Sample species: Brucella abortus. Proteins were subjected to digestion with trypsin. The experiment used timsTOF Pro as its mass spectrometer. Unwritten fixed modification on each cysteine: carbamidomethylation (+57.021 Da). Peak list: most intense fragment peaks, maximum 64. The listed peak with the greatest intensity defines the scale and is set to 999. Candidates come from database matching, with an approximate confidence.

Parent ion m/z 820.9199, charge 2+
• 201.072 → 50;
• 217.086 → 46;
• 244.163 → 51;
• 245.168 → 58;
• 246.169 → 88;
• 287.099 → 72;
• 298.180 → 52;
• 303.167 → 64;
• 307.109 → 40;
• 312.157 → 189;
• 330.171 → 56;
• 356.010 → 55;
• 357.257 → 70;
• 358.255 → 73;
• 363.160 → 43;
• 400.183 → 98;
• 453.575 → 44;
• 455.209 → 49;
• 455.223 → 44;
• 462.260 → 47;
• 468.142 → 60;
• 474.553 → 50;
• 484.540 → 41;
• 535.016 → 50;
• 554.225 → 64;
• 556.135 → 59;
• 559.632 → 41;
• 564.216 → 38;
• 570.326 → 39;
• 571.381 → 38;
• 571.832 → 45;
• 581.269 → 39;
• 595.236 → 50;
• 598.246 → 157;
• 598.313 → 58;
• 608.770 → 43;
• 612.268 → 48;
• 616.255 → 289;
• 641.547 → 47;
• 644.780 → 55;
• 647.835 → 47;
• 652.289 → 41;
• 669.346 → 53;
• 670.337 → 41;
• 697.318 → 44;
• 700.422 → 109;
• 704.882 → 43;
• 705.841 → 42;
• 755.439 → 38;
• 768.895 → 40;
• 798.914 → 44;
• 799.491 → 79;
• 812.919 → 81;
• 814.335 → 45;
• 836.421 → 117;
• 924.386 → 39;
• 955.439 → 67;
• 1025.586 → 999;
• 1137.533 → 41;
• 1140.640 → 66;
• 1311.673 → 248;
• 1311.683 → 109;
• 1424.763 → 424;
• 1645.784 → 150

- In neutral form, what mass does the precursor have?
  First m/z − 1.00728, then × 2: 1639.825 Da.

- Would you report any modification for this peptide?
  Yes; deamidation on N4.

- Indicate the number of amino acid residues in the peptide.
  A total of 15 residues.

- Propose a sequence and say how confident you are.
  DTLN[Deamidated]GNPEVETIIPK
Posterior probability: 0.85
Next best: DTLNGN[Deamidated]PEVETIIPK [0.10]

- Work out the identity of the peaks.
  217.086 b2 | 244.163 y2 | 287.099 internal-N[Deamidated]GN | 312.157 b3-H2O | 330.171 b3 | 400.183 internal-LN[Deamidated]GN | 570.326 y10 2+ | 571.381 y5 | 598.246 b6-H2O | 616.255 b6 | 647.835 y12-NH3 2+ | 669.346 internal-PEVETI | 700.422 y6 | 799.491 y7 | 924.386 b9-NH3 | 1025.586 y9 | 1311.683 y12 | 1424.763 y13

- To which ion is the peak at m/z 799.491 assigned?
  The signal at m/z 799.491 corresponds to y7, namely the last 7 residues (VETIIPK), charge 1+.

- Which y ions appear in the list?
  y2, y5, y6, y7, y9, y10, y12 and y13.

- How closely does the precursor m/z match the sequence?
  Taking 820.9225 as the calculated m/z, the error equals -3.2 ppm.

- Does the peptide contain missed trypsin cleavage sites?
  No, none.